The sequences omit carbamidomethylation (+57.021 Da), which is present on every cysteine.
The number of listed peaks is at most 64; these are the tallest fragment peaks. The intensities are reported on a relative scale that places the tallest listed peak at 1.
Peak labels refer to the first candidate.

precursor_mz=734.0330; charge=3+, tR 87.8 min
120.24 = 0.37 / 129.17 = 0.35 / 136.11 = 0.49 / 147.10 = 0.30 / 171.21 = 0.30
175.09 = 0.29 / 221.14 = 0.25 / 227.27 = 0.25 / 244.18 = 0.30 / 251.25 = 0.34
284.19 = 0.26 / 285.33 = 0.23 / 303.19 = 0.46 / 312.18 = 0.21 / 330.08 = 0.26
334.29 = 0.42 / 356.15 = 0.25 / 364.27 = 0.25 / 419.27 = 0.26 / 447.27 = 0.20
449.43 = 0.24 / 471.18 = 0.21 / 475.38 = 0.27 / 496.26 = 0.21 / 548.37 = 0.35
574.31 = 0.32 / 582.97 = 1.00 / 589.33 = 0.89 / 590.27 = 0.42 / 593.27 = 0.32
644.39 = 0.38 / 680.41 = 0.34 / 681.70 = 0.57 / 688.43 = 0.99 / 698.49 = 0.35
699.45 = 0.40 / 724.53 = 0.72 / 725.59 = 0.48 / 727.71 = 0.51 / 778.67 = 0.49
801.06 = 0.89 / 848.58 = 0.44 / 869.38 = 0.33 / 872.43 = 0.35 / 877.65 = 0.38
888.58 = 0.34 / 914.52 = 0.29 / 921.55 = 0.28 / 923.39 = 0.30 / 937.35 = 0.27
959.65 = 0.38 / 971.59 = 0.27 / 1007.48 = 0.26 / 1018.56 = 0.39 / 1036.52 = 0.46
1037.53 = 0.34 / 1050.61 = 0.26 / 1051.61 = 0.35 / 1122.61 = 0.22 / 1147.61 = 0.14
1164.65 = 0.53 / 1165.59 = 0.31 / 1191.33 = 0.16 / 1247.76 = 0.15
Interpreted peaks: 175.09 (y1), 303.19 (y2), 475.38 (y4), 589.33 (y5), 688.43 (y6), 914.52 (y8), 1051.61 (y9), 1164.65 (y10), 582.97 (y10²⁺), 877.65 (y16²⁺), 221.14 (b2), 334.29 (b3), 447.27 (b4), 923.39 (b9), 1036.52 (b10), 1147.61 (y10-NH3), 419.27 (a4), 136.11 (immonium Y), 590.27 (y5 iso1), 1037.53 (b10 iso1), 1165.59 (y10 iso1)
Possible sequences:
1. YGLLCGSDGLP(+15.99)HLIVNGDQR (65%)
2. YGLLCGSDGLPH(+15.99)LIVNGDQR (25%)

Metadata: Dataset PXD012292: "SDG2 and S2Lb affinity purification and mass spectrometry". The origin of the sample is Arabidopsis thaliana. Recorded for this sample: material: seedlings; time: 10 days old. The sample was digested using trypsin. The mass spectrometer used for acquisition was Orbitrap Fusion. Fragment tolerance: 0.5 m/z.